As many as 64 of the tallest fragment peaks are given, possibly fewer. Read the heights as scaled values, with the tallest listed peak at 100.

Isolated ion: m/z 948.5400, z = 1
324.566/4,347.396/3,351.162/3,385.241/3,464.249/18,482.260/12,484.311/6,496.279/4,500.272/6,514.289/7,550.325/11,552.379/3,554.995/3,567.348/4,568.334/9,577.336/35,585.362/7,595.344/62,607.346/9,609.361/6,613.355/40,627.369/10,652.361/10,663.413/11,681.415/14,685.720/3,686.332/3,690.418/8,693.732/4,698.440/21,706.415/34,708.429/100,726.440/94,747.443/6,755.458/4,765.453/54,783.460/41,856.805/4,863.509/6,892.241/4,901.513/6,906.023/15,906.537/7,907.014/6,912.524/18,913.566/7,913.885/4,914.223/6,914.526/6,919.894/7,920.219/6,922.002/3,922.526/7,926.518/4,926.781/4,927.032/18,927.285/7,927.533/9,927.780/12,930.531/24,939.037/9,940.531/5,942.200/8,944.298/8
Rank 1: EIVGTLLGF
Certainty: secure
Theoretical neutral mass: 947.5328 Da
Precursor error: -0.1 ppm
Bonds covered: 7 of 8
Protein: U6 snRNA-associated Sm-like protein LSm5 (LSM5, Q9Y4Y9)
Fragment matches: b5-H2O (482.260); b5 (500.272); y5 (550.325); a6 (585.362); b6-H2O (595.344); y6 (607.346); b6 (613.355); y7 (706.415); b7-H2O (708.429); b7 (726.440); b8-H2O (765.453); b8 (783.460); precursor-H2O (930.531)

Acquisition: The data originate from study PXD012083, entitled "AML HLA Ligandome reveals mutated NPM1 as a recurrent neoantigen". Sample origin: Homo sapiens. Sample conditions: material: peripheral blood mononuclear cells; clinical group: acute myeloid leukemia; extract: HLA-bound peptides (immunoprecipitation). Was there a digestion step? No, the peptides were measured without protease treatment. Fragmentation technique: CID.